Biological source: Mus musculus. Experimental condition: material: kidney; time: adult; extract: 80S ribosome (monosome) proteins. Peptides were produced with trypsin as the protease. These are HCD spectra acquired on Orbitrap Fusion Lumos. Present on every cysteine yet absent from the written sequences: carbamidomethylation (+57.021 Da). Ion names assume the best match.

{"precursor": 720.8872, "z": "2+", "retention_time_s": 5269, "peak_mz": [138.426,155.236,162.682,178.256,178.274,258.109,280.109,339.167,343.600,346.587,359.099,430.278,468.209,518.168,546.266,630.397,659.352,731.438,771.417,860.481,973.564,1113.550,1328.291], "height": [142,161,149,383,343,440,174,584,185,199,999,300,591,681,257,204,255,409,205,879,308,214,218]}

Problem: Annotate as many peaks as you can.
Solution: 430.278 -> y4; 630.397 -> y6; 731.438 -> y7; 860.481 -> y8; 973.564 -> y9; 339.167 -> b3; 468.209 -> b4

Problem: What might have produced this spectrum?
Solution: {"(pyro)-QVQELETSLAALR": 0.99}

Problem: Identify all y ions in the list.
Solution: y4, y6, y7, y8 and y9.

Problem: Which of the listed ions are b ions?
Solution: b3 and b4.

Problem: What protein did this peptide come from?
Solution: Golgin subfamily A member 2 (Golga2, Q921M4), residues 431 to 443.

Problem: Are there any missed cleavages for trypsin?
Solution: None.